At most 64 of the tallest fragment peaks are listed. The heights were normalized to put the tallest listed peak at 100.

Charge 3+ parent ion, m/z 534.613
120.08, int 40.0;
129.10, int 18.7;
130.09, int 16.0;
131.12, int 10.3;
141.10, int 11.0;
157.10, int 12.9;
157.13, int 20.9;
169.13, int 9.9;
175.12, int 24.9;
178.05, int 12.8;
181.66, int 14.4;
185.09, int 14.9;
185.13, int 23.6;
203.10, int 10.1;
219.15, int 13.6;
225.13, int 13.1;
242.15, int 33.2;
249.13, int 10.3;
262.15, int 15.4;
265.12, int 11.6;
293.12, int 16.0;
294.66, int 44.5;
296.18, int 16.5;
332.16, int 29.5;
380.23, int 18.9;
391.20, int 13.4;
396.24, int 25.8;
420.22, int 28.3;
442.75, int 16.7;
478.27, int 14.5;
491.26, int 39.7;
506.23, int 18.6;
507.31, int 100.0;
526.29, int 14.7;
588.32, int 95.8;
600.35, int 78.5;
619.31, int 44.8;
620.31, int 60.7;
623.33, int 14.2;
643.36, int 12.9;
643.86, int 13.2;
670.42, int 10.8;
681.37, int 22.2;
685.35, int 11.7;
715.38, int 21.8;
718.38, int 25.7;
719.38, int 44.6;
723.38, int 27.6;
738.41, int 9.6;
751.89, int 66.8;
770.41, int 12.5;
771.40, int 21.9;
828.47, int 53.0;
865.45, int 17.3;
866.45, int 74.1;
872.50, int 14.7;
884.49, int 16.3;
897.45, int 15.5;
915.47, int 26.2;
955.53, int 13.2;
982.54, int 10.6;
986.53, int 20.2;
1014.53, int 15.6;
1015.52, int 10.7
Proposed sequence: VGC[Carbamidomethyl]FRPPTVPAGTSR [99%]
PTMs: carbamidomethylation on C3; Formula: C69H112N22O20S; From protein: 8-amino-7-oxononanoate synthase 1 (bioF1, P9WQ87); Location: 342-356; Protein's organism: Mycobacterium tuberculosis; Residues whose order the peaks leave open: F4-R5, P6-T8, G12-T13
Fragment matches:
| m/z | ion |
|---|---|
| 120.08 | imm F |
| 129.10 | a2 |
| 157.10 | b2 |
| 175.12 | y1 |
| 262.15 | y2 |
| 294.66 | y6^2 |
| 420.22 | y4 |
| 491.26 | y5 |
| 588.32 | y6 |
| 620.31 | b5 |
| 643.36 | y12^2 |
| 643.86 | y12^2 M+1 |
| 723.38 | y13^2 |
| 751.89 | y14^2 |
| 771.40 | y8-NH3 |
| 897.45 | b8-H2O |
| 915.47 | b8 |
| 982.54 | y10 |
| 986.53 | a9 |
| 1014.53 | b9 |
Likely also present: TTFVIDTDR, 2+, precursor 534.27. Ions: b2 203.10, y3 391.20, y4 506.23, y5 619.31, y6 718.38, y7 865.45

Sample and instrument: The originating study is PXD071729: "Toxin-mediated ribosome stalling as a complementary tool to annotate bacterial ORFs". Species: Mycobacterium tuberculosis H37Rv. Proteolysis: trypsin. Mass spectrometer used: Orbitrap Eclipse.